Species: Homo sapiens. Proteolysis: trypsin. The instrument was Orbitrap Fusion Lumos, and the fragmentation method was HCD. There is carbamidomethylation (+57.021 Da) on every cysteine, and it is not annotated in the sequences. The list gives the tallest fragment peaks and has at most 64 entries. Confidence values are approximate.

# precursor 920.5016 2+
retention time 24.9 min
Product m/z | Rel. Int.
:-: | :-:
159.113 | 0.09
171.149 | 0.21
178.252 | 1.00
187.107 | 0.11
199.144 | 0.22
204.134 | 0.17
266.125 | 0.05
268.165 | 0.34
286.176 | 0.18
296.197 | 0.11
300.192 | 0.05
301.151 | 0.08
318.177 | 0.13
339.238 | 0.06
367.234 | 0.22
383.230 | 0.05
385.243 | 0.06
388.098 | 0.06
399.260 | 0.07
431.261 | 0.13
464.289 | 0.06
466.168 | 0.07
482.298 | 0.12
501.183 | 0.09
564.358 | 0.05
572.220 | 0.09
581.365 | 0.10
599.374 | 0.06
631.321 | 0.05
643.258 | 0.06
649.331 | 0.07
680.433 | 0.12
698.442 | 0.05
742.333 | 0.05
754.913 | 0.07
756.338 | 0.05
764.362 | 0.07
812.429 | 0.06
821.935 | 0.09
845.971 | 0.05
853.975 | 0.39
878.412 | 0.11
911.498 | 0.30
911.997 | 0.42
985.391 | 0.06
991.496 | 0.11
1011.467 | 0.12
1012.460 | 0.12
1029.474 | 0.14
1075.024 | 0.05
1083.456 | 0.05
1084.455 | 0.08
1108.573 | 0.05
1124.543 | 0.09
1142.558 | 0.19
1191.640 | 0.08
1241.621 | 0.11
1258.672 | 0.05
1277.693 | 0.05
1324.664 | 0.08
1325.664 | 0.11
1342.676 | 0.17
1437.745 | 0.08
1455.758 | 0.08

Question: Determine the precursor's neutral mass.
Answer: In daltons, 1838.989, from (m/z − 1.00728) × 2.

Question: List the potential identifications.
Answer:
* VVSVLTVLHQDW(diox)LNGK, probability 0.90

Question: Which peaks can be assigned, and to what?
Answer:
  171.149 a2+
  187.107 y2-NH3+
  199.144 b2+
  204.134 y2+
  266.125 internal-HQ
  268.165 b3-H2O+
  286.176 b3+
  300.192 internal-SVL
  301.151 y3-NH3+
  318.177 y3+
  367.234 b4-H2O+
  385.243 b4+
  399.260 internal-VSVL
  431.261 y4+
  581.365 b6-H2O+
  599.374 b6+
  649.331 y5+
  680.433 b7-H2O+
  698.442 b7+
  764.362 y6+
  812.429 y14-H2O++
  911.498 prec-H2O++
  911.997 prec-H2O++ M+1
  1011.467 y8-H2O+
  1029.474 y8+
  1124.543 y9-H2O+
  1142.558 y9+
  1241.621 y10+
  1324.664 y11-H2O+
  1325.664 y11-H2O+ M+1
  1342.676 y11+
  1437.745 y12-H2O+
  1455.758 y12+

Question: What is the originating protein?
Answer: Immunoglobulin gamma-1 heavy chain (P0DOX5), residues 304 to 319 (shared; other genes: 3).

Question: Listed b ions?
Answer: b2, b3, b4, b6 and b7.

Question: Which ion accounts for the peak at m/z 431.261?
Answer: The ion at m/z 431.261 is y4+, corresponding to the last 4 residues (LNGK), charge 1+.

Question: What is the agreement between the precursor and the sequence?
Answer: Computed m/z 920.5018, giving -0.2 ppm error.